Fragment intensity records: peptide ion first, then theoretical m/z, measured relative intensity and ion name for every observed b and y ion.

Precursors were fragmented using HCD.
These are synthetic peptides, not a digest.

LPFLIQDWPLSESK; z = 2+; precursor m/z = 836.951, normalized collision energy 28
• 147.113: 15 [y1]
• 211.144: 38 [b2]
• 234.145: 32 [y2]
• 358.213: 78 [b3]
• 450.219: 27 [y4]
• 471.297: 70 [b4]
• 584.381: 28 [b5]
• 660.356: 55 [y6]
• 780.409: 100 [y13^2+]
• 846.436: 53 [y7]
• 961.463: 28 [y8]
• 1089.521: 67 [y9]
• 1202.605: 80 [y10]
• 1462.758: 22 [y12]

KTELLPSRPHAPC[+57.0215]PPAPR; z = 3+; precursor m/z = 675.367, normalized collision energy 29
• 175.119: 13 [y1]
• 230.150: 5 [b2]
• 269.161: 2 [y5^2+]
• 359.193: 3 [b3]
• 397.703: 4 [y7^2+]
• 472.277: 5 [b4]
• 537.314: 4 [y5]
• 550.277: 2 [y10^2+]
• 585.361: 11 [b5]
• 615.851: 6 [b11^2+]
• 671.844: 3 [y12^2+]
• 720.370: 100 [y13^2+]
• 776.912: 34 [y14^2+]
• 794.398: 9 [y7]
• 833.454: 25 [y15^2+]
• 876.964: 3 [b16^2+]
• 897.975: 43 [y16^2+]
• 948.499: 55 [y17^2+]
• 1099.547: 3 [y10]

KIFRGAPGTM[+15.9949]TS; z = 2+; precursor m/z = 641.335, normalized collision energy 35
• 106.050: 17 [y1]
• 207.098: 52 [y2]
• 242.186: 11 [b2]
• 354.133: 16 [y3]
• 385.737: 6 [b7^2+]
• 389.255: 3 [b3]
• 414.248: 5 [b8^2+]
• 455.181: 3 [y4]
• 464.772: 41 [b9^2+]
• 512.202: 2 [y5]
• 538.289: 51 [b10^2+]
• 545.356: 15 [b4]
• 577.287: 6 [y11^2+]
• 588.813: 20 [b11^2+]
• 602.377: 9 [b5]
• 609.255: 45 [y6]
• 673.414: 100 [b6]
• 827.489: 29 [b8]
• 928.536: 29 [b9]
• 1040.483: 18 [y10]
• 1075.572: 12 [b10]
• 1153.567: 7 [y11]

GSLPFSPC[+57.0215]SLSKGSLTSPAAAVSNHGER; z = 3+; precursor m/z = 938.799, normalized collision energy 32
• 145.061: 3 [b2]
• 175.119: 22 [y1]
• 181.095: 3 [y3^2+]
• 258.145: 9 [b3]
• 304.162: 6 [y2]
• 350.162: 3 [y6^2+]
• 355.198: 8 [b4]
• 361.183: 10 [y3]
• 399.696: 6 [y7^2+]
• 435.215: 9 [y8^2+]
• 470.733: 10 [y9^2+]
• 498.242: 13 [y4]
• 502.266: 4 [b5]
• 506.252: 2 [y10^2+]
• 554.778: 46 [y11^2+]
• 589.298: 11 [b6]
• 598.294: 11 [y12^2+]
• 612.285: 13 [y5]
• 648.818: 5 [y13^2+]
• 699.317: 51 [y6]
• 777.387: 5 [y16^2+]
• 798.385: 38 [y7]
• 841.434: 11 [y17^2+]
• 869.422: 45 [y8]
• 884.950: 13 [y18^2+]
• 940.460: 38 [y9]
• 985.008: 6 [y20^2+]
• 1011.497: 21 [y10]
• 1065.024: 5 [y21^2+]
• 1108.549: 100 [y11]
• 1113.550: 73 [y22^2+]
• 1157.066: 23 [y23^2+]
• 1195.581: 33 [y12]
• 1230.600: 8 [y24^2+]
• 1261.625: 8 [b12]
• 1279.127: 38 [y25^2+]
• 1296.629: 25 [y13]
• 1409.713: 6 [y14]
• 1496.745: 4 [y15]
• 1553.767: 16 [y16]
• 1768.894: 6 [y18]